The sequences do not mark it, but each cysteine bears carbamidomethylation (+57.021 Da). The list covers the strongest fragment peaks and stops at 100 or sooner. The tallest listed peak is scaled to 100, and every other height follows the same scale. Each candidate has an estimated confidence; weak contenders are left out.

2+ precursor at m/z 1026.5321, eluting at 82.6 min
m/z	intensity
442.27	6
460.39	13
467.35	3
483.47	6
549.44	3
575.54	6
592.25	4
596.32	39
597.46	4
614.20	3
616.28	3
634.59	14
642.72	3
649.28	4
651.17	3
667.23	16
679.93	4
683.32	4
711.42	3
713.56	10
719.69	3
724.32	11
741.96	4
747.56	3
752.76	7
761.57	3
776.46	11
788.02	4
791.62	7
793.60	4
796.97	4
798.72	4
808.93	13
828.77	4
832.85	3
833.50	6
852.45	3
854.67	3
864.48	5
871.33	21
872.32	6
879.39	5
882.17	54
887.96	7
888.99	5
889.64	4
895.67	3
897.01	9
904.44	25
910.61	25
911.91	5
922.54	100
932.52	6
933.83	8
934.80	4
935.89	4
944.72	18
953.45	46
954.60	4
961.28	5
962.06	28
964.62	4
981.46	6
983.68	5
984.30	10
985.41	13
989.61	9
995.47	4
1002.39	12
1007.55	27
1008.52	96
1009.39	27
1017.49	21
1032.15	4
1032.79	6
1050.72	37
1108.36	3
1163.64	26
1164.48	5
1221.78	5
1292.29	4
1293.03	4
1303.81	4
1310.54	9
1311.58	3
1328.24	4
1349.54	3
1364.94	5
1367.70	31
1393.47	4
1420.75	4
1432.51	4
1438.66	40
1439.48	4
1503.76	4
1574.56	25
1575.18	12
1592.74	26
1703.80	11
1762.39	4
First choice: ECPNIAGFIKPHIDEALK, probability 0.99
Modifications: only the fixed ones; Formula: C92H146N24O27S; Monoisotopic mass: 2051.0510 Da; Error: -0.7 ppm; Explained intensity: 57%; Bond coverage: 12 of 17; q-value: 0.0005; Protein match: Reticulon-like protein 1 (RTN1, Q04947); Organism: Saccharomyces cerevisiae; Order taken from the database: P3-N4, P11-D14, E15-A16
Assigned peaks: y4-H2O at 442.27; y4 at 460.39; b5-H2O at 596.32; b5-H2O iso1 at 597.46; b5 at 614.20; b6-H2O at 667.23; b7-H2O at 724.32; y14^2+ at 776.46; b8-H2O at 871.33; y16^2+ at 882.17; b16^2+ at 897.01; y8-H2O at 904.44; y8 at 922.54; b17^2+ at 953.45; y17^2+ at 962.06; b9-H2O at 984.30; b9-NH3 at 985.41; b9 at 1002.39; precursor-H2O^2+ at 1017.49; y9 at 1050.72; y10 at 1163.64; y10 iso1 at 1164.48; y11 at 1310.54; y11 iso1 at 1311.58; y12 at 1367.70; y13-H2O at 1420.75; y13 at 1438.66; y13 iso1 at 1439.48; b14-H2O at 1574.56; b14 at 1592.74; b15-H2O at 1703.80

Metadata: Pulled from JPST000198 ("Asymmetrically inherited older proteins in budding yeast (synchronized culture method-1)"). Biological source: Saccharomyces cerevisiae. The digesting enzyme was trypsin. Mass spectrometer: LTQ Orbitrap. Expect fragment mass errors of up to 0.5 m/z.